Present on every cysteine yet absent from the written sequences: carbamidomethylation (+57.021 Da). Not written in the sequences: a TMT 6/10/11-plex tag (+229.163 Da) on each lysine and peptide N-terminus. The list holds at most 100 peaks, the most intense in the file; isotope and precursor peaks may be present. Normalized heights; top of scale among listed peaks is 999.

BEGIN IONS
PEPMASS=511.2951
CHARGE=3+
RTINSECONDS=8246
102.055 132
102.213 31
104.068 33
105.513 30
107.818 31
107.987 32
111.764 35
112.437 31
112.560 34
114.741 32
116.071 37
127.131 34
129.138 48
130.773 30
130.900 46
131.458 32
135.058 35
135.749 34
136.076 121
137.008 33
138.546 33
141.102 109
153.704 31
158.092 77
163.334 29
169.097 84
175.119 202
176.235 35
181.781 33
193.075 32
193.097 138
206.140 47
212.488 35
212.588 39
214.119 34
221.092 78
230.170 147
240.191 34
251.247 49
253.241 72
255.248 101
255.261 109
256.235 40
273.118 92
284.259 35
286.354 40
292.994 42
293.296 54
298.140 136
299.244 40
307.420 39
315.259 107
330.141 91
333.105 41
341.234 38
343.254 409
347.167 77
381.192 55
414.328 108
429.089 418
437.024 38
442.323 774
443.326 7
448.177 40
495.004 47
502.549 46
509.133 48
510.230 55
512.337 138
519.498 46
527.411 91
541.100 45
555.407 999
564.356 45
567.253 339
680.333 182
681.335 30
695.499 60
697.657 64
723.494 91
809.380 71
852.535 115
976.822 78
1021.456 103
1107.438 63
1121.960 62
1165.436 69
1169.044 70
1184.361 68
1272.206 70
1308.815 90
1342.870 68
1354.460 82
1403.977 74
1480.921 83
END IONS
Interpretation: LVIPAELGYGDR (secure, 99%)
Matched intensity: 57%
Cleavages seen: 8 of 11
From protein: peptidylprolyl isomerase (A0A3Q2CXS1)
Order taken from the database: P4-A5, G8-Y9, G10-D11
Assigned peaks: 555.407 is b3+ | 442.323 is b2+ | 343.254 is b1+ | 567.253 is y5+ | 175.119 is y1+ | 680.333 is y6+ | 230.170 is tag ion | 193.097 is int. GY-CO | 298.140 is int. PAE | 102.055 is immonium E | 136.076 is immonium Y | 852.535 is b6+ | 141.102 is int. PA-CO | 414.328 is a2+ | 315.259 is a1+ | 273.118 is y2-NH3+ | 330.141 is y3-NH3+ | 527.411 is a3+ | 723.494 is b5+ | 169.097 is int. PA | 221.092 is int. GY | 347.167 is y3+ | 158.092 is y1-NH3+ | 809.380 is y7+ | 695.499 is a5+ | 129.138 is reporter | 127.131 is reporter | 681.335 is y6+ 13C | 443.326 is b2+ 13C

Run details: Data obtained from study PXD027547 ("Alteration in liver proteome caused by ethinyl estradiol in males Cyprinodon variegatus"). Species: Cyprinodon variegatus. Conditions of this sample: run type: fraction series; material: liver; sex: male; TMT mix: 5 ethinyl estradiol 100 ng/L pools and 5 solvent control (DMSO) pools; time: 7 days exposure. Enzymatic digestion was performed using trypsin. The data come from LTQ Orbitrap Elite.